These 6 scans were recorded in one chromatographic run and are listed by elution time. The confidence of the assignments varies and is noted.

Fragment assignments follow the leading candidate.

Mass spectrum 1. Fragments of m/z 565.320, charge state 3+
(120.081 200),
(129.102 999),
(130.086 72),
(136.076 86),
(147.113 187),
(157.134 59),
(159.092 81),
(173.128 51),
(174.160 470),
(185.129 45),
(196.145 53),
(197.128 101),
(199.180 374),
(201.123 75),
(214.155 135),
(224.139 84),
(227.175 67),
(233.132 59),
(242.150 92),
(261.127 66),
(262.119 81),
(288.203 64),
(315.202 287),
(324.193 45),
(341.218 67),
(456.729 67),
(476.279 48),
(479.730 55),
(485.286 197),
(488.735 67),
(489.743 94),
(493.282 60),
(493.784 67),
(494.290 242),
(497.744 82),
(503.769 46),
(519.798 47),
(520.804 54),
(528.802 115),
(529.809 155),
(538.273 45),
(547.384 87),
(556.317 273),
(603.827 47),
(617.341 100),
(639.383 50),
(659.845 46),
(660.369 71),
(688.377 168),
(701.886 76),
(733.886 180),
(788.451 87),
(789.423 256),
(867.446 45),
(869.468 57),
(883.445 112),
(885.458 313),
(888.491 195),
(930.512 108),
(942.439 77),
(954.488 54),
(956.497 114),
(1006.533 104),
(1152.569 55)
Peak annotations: 147.113 y(1) +K; 315.202 y(3) +PA; 639.383 y(6) +NPL; 869.468 y(8) +TE; 1006.533 y(9) +H; 503.769 y(9) 2+; 603.827 y(11) 2+ +TV; 660.369 y(12) 2+ +L; 733.886 y(13) 2+ +M(ox); 227.175 b(2) +II; 129.102 y(1)-H2O; 130.086 y(1)-NH3; 201.123 y(2)-NH3; 701.886 y(13)-CH4SO 2+; 199.180 a(2)
First choice: IIM(ox)LTVHTENPLPAK isolated at M+1
Est. probability: 0.99

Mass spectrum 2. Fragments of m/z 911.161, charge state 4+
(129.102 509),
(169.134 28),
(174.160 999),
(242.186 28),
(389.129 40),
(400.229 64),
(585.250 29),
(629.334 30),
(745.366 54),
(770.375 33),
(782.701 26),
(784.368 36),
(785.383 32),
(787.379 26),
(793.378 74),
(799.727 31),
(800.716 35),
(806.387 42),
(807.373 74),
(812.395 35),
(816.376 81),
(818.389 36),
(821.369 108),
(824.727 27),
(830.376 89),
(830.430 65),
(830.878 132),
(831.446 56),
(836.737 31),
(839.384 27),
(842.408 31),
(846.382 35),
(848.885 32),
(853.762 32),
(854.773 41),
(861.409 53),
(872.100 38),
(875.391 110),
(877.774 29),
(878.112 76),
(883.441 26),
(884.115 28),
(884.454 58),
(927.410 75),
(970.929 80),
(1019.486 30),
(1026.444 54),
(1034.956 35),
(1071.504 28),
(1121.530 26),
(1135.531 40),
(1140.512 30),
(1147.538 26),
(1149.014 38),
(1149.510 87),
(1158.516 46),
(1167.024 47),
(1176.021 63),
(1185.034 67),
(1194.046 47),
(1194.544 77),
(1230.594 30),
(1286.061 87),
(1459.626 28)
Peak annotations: 400.229 y(3) +PQR; 629.334 y(5) +TQ; 1019.486 y(8) +DQF; 1147.538 y(9) +Q; 927.410 y(14) 2+; 970.929 y(15) 2+ +S; 1034.956 y(16) 2+ +Q; 1149.014 y(18) 2+ +DL; 875.391 b(8); 1071.504 b(10) +PV; 1459.626 b(14); 1026.444 y(16)-NH3 2+; 1176.021 y(19)-NH3 2+; 1149.510 y(18) 2+ isotope
First choice: LDAATM(ox)QQPVSDADLQSYYDQHQDQFTQPQR isolated at M+1
Est. probability: 0.85

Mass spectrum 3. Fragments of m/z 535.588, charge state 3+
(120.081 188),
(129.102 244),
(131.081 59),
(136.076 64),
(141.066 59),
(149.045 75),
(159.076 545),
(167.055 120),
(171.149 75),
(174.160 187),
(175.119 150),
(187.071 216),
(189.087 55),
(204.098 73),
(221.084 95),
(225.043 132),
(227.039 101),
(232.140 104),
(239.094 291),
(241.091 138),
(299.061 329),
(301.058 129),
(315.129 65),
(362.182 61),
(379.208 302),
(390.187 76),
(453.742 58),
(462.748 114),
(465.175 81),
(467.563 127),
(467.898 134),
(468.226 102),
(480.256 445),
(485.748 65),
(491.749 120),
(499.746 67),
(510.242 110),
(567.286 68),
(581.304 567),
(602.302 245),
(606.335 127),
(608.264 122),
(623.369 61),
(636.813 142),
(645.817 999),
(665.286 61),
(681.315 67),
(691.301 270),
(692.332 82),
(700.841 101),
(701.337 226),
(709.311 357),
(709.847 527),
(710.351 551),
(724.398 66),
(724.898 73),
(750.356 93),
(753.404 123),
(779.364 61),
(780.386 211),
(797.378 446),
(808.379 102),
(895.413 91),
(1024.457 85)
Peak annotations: no assignments
First choice: unassigned

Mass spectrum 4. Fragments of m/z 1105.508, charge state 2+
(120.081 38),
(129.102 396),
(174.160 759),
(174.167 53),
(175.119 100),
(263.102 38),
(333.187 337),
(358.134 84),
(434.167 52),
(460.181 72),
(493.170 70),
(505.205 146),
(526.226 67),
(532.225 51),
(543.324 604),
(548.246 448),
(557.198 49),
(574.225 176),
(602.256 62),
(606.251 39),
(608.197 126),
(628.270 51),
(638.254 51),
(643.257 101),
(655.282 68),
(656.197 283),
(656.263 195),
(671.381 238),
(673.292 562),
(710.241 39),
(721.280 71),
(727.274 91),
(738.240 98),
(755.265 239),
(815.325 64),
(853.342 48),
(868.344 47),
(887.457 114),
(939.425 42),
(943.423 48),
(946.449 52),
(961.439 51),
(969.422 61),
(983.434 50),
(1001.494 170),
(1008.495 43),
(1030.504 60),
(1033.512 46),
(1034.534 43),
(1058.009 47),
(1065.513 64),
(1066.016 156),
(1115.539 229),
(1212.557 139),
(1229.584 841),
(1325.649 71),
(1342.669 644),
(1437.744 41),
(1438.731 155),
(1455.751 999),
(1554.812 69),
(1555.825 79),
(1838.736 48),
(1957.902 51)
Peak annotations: 175.119 y(1) +R; 333.187 y(3) +GT; 543.324 y(5) +PI; 671.381 y(6) +Q; 887.457 y(8) +SE; 1001.494 y(9) +N; 1115.539 y(10) +N; 1229.584 y(11) +N; 1342.669 y(12) +L; 1455.751 y(13) +L; 1554.812 y(14) +V; 263.102 b(2) +FD; 434.167 b(4) +GN; 505.205 b(5) +A; 656.197 b(6) +C(triox); 755.265 b(7) +V; 868.344 b(8) +L; 1212.557 y(11)-NH3; 1325.649 y(12)-NH3; 1437.744 y(13)-H2O; 1438.731 y(13)-NH3; 738.240 b(7)-NH3; 727.274 a(7); 358.134 DGNA internal; 120.081 imm. F; 1555.825 y(14) isotope
First choice: FDGNAC(triox)VLLNNNSEQPIGTR
Est. probability: 0.45
Alternatives: FDGNAC(triox)VILNNNSEQPIGTR (0.45)
The I/L forms fit the peaks equally well.

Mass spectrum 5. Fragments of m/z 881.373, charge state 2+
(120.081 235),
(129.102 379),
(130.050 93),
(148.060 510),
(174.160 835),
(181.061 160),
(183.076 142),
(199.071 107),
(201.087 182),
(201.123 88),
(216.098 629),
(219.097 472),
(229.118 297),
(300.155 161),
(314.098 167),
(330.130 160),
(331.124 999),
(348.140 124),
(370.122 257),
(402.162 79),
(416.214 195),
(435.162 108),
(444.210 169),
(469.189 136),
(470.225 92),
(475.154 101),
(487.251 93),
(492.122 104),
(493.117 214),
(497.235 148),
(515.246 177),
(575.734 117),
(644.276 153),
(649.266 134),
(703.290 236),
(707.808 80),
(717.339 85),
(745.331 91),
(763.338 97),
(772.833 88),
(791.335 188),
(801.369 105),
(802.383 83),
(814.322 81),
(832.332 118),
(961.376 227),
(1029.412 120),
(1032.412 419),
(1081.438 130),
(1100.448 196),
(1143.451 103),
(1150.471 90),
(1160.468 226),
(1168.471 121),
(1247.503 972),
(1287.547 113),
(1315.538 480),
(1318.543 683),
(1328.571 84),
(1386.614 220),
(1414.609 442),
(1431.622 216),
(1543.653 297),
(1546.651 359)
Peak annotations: 148.060 y(1) +E; 219.097 y(2) +A; 370.122 y(3) +E(na); 469.189 y(4) +V; 703.290 y(6) +SF; 832.332 y(7) +E; 961.376 y(8) +E; 1032.412 y(9) +A; 1160.468 y(10) +Q; 1247.503 y(11) +S; 1318.543 y(12) +A; 1431.622 y(13) +L; 1546.651 y(14) +D; 216.098 b(2) +SQ; 331.124 b(3) +D; 444.210 b(4) +L; 515.246 b(5) +A; 801.369 b(8) +SQA; 1543.653 b(14); 130.050 y(1)-H2O; 201.087 y(2)-H2O; 814.322 y(7)-H2O; 1143.451 y(10)-NH3; 1414.609 y(13)-NH3; 199.071 b(2)-NH3; 314.098 b(3)-NH3; 497.235 b(5)-H2O; 416.214 a(4); 487.251 a(5); 201.123 DL-CO internal; 229.118 DL internal; 300.155 DLA internal; 330.130 AEE internal; 120.081 imm. F
First choice: SQDLASQAEESFVEAE + a sodium ion in place of a proton (+21.982 Da) (site open)
Est. probability: 0.90

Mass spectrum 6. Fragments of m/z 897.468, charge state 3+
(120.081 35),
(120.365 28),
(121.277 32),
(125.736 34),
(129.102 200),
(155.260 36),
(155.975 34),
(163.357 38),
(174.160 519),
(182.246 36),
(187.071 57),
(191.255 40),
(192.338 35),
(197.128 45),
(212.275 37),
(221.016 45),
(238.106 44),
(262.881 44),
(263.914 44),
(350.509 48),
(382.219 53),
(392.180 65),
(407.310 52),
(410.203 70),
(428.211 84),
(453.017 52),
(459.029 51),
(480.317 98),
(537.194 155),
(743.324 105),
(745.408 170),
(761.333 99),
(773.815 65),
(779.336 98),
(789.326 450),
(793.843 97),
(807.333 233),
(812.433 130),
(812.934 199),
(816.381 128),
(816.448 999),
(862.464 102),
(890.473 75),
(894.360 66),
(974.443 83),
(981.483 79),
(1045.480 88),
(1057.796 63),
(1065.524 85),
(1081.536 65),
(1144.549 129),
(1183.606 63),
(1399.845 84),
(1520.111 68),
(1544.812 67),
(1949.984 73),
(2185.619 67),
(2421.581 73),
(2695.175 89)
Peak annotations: 816.381 y(7); 974.443 y(9) +GT; 1045.480 y(10) +A; 1144.549 y(11) +V; 812.433 y(16) 2+; 187.071 b(2) +EG; 428.211 b(4) +LQ; 1065.524 b(9); 981.483 y(10)-CH4SO; 410.203 b(4)-H2O; 120.081 imm. F; 812.934 y(16) 2+ isotope
First choice: EGLQFYEVVPVALVVAGTQM(ox)ATGHR isolated at M+2
Est. probability: 0.90

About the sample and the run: The proteins were cleaved with trypsin. The instrument was Q Exactive HF.